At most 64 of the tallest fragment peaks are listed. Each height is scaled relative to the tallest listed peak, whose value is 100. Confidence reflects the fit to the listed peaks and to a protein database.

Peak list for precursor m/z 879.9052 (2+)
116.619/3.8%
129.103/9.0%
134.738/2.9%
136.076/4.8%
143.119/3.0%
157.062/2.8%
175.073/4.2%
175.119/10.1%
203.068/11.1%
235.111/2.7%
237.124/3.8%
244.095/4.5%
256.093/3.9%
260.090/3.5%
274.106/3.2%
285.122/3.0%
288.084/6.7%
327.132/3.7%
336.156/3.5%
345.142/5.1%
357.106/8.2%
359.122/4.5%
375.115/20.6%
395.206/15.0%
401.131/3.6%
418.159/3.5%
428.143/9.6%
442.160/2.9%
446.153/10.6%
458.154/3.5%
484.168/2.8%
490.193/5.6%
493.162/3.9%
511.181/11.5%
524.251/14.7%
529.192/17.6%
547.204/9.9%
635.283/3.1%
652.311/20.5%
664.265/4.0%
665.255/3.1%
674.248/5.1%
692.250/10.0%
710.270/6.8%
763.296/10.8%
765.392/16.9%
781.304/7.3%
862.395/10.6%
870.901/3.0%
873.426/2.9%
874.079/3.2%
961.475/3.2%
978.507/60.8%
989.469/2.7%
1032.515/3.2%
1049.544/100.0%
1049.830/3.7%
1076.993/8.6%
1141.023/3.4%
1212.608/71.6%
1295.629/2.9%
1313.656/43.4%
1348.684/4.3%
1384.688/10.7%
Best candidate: SDGDATYAVNLQEGYR
ID confidence: secure, 99%
Other contenders: none close
Modified residues: none | Elemental formula: C74H111N21O29 | Mass error: +5.8 ppm | From protein: Uncharacterized protein (C3Y92_02555, A0A4P6HGT0) | Location: 48-63 | Observed mass: 1757.796 Da | Stretches of unproven order: S1-D2, V9-N10, G14-Y15
What each peak is: 175.119 -> y1, 395.206 -> y3, 524.251 -> y4, 652.311 -> y5, 765.392 -> y6, 978.507 -> y8, 1049.544 -> y9, 1212.608 -> y10, 1313.656 -> y11, 1384.688 -> y12, 203.068 -> b2, 260.090 -> b3, 375.115 -> b4, 446.153 -> b5, 547.204 -> b6, 710.270 -> b7, 781.304 -> b8, 635.283 -> y5-NH3, 961.475 -> y8-NH3, 1032.515 -> y9-NH3, 1295.629 -> y11-H2O, 357.106 -> b4-H2O, 428.143 -> b5-H2O, 529.192 -> b6-H2O, 692.250 -> b7-H2O, 763.296 -> b8-H2O, 175.073 -> a2, 418.159 -> a5, 870.901 -> prec-H2O^2, 235.111 -> YA internal, 244.095 -> GDA internal, 288.084 -> DGD internal, 336.156 -> ATY internal, 345.142 -> GDAT internal, 359.122 -> DGDA internal, 136.076 -> imm Y

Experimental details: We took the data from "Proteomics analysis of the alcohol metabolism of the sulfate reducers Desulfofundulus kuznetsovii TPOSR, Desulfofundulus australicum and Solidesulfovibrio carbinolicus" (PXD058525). Sample details: material: cells; genotype: wild type; treatment: electron donor: methanol; dose: 20 mM; medium: sulfate basal medium with cobalt and vitamin B12; time: mid-exponential phase. Proteolytic enzyme: trypsin. Acquired on Orbitrap Exploris 480 with HCD.